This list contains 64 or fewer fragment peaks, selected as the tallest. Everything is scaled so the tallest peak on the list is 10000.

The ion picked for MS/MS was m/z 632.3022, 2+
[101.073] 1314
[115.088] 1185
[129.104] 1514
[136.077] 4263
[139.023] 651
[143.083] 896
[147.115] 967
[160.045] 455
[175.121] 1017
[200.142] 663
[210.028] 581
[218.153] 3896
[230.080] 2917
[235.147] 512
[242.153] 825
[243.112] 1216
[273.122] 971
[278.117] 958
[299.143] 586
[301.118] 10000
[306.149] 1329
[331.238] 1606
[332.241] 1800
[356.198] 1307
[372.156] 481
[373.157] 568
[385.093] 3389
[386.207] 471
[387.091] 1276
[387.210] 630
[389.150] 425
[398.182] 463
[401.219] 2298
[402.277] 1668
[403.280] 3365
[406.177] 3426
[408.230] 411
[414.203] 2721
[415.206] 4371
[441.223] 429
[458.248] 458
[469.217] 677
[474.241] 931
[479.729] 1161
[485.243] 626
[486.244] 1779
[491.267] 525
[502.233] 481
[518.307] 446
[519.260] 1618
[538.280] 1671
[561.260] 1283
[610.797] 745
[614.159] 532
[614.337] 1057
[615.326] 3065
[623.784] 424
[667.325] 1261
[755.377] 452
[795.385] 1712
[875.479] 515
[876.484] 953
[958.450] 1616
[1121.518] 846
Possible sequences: {"[Carbamyl]-VYYQEHPER": 0.80, "other": 0.20}
Annotation: 175.121 is y1, 401.219 is y3, 538.280 is y4, 667.325 is y5, 795.385 is y6, 958.450 is y7, 479.729 is y7++, 1121.518 is y8, 561.260 is y8++, 143.083 is b1, 306.149 is b2, 469.217 is b3, 115.088 is a1, 441.223 is a3, 623.784 is prec-NH3++, 101.073 is Q immonium, 136.077 is Y immonium

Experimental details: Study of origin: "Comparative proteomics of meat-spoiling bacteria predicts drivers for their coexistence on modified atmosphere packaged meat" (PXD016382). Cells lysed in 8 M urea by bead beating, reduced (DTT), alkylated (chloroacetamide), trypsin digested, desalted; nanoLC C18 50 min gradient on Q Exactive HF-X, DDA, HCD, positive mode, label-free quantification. enzyme=trypsin. Acquired on Q Exactive HF-X with HCD.